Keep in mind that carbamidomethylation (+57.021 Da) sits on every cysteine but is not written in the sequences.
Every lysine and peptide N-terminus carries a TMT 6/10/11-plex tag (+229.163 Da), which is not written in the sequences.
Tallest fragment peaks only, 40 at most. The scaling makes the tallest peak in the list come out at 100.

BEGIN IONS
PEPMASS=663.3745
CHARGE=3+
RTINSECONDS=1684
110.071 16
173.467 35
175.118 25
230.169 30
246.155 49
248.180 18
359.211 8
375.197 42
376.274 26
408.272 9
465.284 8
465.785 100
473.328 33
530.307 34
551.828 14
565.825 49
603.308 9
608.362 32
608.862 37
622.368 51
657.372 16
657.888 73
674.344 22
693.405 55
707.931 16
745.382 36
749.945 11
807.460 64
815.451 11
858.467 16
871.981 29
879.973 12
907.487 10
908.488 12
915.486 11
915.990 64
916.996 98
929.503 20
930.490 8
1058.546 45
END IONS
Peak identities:
y1 175.118
y2 246.155
y3 375.197
y5 603.308
y6 674.344
y7 745.382
y8 858.467
y9 929.503
y10 1058.546
y13^2+ 815.451
b1 359.211
b3^2+ 408.272
b4^2+ 465.785
b5^2+ 530.307
b6^2+ 565.825
b7^2+ 622.368
b8^2+ 657.888
b9^2+ 693.405
b10^2+ 749.945
b11^2+ 807.460
b12^2+ 871.981
p-H2O^3+ 657.372
whole tag 230.169
Best match: EKVDEALAALDEAR
Posterior probability: 99%
Modified residues: only the fixed ones | Formula: C80[13C]8H148N20[15N]2O29 | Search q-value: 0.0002 | Measured neutral mass: 1987.102 Da | Order not fixed by the main ion series: K2-V3

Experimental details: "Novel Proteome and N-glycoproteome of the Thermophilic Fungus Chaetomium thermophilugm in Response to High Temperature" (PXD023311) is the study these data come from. Material from Thermochaetoides thermophila was analysed. Sample conditions: strain: CGMCC 3.17990; material: mycelium; medium: CCM medium; time: 3 days growth; temperature: 30, 50 and 55 °C mixed in one TMT set; fraction: 9. Proteins were cut into peptides with trypsin. Setup: Q Exactive Plus, HCD.